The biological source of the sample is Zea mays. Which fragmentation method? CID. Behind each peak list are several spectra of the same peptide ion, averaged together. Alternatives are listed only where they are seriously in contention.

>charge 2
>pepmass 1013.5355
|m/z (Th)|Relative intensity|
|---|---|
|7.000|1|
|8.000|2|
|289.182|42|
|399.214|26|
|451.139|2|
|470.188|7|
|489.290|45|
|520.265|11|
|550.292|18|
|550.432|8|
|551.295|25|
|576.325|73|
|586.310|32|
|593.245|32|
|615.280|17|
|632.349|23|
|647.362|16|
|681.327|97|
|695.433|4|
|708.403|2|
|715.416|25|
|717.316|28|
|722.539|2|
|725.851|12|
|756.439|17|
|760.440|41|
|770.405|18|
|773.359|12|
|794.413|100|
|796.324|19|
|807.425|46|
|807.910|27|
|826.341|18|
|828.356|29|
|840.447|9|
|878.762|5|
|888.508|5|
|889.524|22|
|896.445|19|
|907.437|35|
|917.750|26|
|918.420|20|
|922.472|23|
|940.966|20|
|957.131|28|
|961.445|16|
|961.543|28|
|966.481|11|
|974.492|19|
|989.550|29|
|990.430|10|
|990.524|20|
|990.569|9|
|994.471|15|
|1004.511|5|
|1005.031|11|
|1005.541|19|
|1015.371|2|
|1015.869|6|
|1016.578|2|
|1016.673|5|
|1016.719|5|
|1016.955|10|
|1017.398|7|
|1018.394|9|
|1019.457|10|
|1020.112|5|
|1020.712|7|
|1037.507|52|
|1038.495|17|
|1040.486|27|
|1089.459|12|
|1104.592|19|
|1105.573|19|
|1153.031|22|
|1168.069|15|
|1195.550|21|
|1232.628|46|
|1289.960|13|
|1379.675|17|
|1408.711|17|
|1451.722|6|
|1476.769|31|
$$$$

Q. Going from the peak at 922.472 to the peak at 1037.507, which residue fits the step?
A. They sit 115.035 apart, and that matches aspartate (D) (residue mass 115.027).

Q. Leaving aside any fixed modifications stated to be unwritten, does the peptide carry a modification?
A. No modifications to list.

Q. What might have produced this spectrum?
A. IVAEHMLQDTGAIASSLAAK - 0.99

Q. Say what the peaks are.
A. 289.18 is y3+, 489.29 is y5+, 576.33 is y6+, 647.36 is y7+, 760.44 is y8+, 888.51 is y10+, 989.55 is y11+, 1104.59 is y12+, 1232.63 is y13+, 1476.77 is y15+, 807.43 is y16++, 907.44 is y18++, 550.29 is b5+, 681.33 is b6+, 794.41 is b7+, 922.47 is b8+, 1037.51 is b9+, 1195.55 is b11+, 1379.68 is b13+, 725.85 is b14++, 1019.46 is b9-H2O+, 896.45 is b18-NH3++, 1004.51 is precursor-H2O++, 1005.03 is precursor-NH3++, 990.57 is y11+ isotope, 1005.54 is precursor-NH3++ isotope, 1038.50 is b9+ isotope

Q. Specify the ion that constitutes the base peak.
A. m/z 794.413 represents b7+, namely the first 7 residues (IVAEHML), charge 1+.

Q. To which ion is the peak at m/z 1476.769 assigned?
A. The signal at m/z 1476.769 is annotated y15+: the last 15 residues (MLQDTGAIASSLAAK), charge 1+.

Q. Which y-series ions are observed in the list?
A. y3, y5, y6, y7, y8, y10, y11, y12, y13, y15, y16 and y18.